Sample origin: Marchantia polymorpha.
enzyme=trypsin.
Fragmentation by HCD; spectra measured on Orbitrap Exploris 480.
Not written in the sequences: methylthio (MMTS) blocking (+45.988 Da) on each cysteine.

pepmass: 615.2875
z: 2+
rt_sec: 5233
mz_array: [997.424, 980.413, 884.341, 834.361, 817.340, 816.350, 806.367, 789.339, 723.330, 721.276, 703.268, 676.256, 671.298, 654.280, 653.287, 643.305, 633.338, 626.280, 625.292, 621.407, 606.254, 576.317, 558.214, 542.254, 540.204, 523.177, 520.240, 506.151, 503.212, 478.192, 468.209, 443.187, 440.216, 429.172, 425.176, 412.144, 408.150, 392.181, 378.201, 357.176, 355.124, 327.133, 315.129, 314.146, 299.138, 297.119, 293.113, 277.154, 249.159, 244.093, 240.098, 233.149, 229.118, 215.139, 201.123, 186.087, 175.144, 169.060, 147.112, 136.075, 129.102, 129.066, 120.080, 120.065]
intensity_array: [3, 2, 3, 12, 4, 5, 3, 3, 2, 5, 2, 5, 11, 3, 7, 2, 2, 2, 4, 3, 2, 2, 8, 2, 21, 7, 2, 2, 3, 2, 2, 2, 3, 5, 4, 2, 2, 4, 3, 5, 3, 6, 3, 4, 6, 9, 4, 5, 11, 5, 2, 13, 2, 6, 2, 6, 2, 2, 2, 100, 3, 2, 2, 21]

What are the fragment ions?
136.075 immonium Y | 120.065 y1 | 540.204 b5-H2O | 233.149 y2 | 834.361 b7 | 671.298 b6 | 249.159 internal-IY-CO | 297.119 b3-H2O | 558.214 b5 | 653.287 b6-H2O | 327.133 internal-YY | 299.138 internal-YY-CO | 186.087 internal-GQ | 215.139 y2-H2O | 277.154 internal-IY | 244.093 internal-QD | 816.350 b7-H2O | 429.172 internal-GQQD | 357.176 internal-QDI | 425.176 b4-H2O | 817.340 b7-NH3 | 392.181 internal-DIY | 314.146 internal-GQQ | 378.201 y3-H2O | 315.129 b3 | 997.424 b8 | 440.216 internal-IYY | 806.367 a7 | 229.118 internal-DI | 443.187 b4 | 169.060 b2-H2O | 520.240 internal-QDIY | 201.123 internal-DI-CO | 643.305 a6

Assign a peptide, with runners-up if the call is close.
EGQQDIYYIT
P(correct): 99%

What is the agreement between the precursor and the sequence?
The calculated m/z is 615.2879, so the error is -0.6 ppm.

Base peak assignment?
You are looking at immonium Y at m/z 136.075, which corresponds to the immonium ion of tyrosine.

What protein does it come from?
Histidine kinase/HSP90-like ATPase domain-containing protein (AXG93_4689s1050, A0A176WK91), residues 461 to 470.